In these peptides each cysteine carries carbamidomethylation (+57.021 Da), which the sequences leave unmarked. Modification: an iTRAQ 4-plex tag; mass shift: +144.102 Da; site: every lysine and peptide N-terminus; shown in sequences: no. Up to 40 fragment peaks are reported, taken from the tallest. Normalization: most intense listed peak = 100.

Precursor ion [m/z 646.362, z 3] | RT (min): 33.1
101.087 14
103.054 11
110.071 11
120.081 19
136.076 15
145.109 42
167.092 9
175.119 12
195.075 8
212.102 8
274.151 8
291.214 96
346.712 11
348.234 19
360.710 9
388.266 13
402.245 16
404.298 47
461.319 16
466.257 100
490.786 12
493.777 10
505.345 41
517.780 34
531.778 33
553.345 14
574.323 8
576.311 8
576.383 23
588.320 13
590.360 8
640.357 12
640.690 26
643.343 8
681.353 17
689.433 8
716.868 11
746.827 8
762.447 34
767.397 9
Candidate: ESSKPNMIDAATLK - 99%
PTMs: only the fixed ones | Theoretical neutral mass: 1936.0665 Da | Bonds covered: 9 of 13 | Protein's organism: Homo sapiens | Observed mass: 1936.064 Da
Fragment assignments:
ion	m/z
y1	291.21
y2	404.30
y3	505.35
y4	576.38
y6	762.45
b1	274.15
b4++	360.71
b6++	466.26
b7++	531.78
b8++	588.32
b10++	681.35
b11++	716.87
b12++	767.40
prec-H2O+++	640.36
prec-NH3+++	640.69
internal PN	212.10
intact tag	145.11

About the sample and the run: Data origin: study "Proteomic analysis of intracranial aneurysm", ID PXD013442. The sample was sourced from Homo sapiens. Sample conditions: material: brain vessel tissue; groups in itraq mix: control and three intracranial aneurysm subgroups (pooled). The protein sample was treated with trypsin for digestion. The mass spectrometer used was LTQ Orbitrap, with HCD as the fragmentation method.